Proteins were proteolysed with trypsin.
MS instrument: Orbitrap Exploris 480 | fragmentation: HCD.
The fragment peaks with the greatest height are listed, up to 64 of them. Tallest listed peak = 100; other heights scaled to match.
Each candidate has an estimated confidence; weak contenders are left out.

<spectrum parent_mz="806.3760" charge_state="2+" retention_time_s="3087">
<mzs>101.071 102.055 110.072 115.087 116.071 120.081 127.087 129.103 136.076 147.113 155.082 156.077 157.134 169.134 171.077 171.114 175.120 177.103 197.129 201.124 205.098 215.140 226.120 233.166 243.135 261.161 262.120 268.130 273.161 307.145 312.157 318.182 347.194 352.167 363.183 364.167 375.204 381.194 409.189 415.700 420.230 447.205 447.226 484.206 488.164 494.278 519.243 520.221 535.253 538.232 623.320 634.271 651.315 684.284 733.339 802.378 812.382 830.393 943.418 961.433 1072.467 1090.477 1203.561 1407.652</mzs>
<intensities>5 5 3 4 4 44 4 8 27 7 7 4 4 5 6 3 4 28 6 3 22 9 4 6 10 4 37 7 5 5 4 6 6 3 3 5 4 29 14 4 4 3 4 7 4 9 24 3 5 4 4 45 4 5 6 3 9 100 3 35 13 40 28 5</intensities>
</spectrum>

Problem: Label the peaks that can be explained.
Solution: [(102.055, "imm(E)"), (120.081, "imm(F)"), (129.103, "y1-H2O"), (147.113, "y1"), (169.134, "internal-PV-CO"), (177.103, "a2"), (197.129, "internal-PV"), (205.098, "b2"), (215.140, "internal-IE-CO"), (233.166, "internal-FI-CO"), (243.135, "internal-IE"), (261.161, "internal-FI"), (262.120, "b3"), (312.157, "internal-PVN[+0.9840]"), (318.182, "internal-GFI"), (347.194, "y3"), (352.167, "internal-FGF"), (381.194, "a4"), (409.189, "b4"), (415.700, "y8(2+)"), (447.226, "internal-GFIE"), (484.206, "internal-PVN[+0.9840]GD"), (519.243, "y5"), (623.320, "a6"), (634.271, "y6"), (651.315, "b6"), (733.339, "y7"), (812.382, "y8-H2O"), (830.393, "y8"), (943.418, "y9-H2O"), (961.433, "y9"), (1072.467, "y10-H2O"), (1090.477, "y10"), (1203.561, "y11"), (1407.652, "y13")]

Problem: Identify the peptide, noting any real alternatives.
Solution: GFGFIEMPVN[+0.9840]GDAEK, probability 99%

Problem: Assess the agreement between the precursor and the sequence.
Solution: Theoretical m/z = 806.3716, thus error = +5.4 ppm.

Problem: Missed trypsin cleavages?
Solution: No.

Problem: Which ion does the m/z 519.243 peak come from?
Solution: That peak, m/z 519.243, is y5: the last 5 residues (GDAEK), charge 1+.

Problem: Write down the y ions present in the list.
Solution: y1, y3, y5, y6, y7, y8, y9, y10, y11 and y13.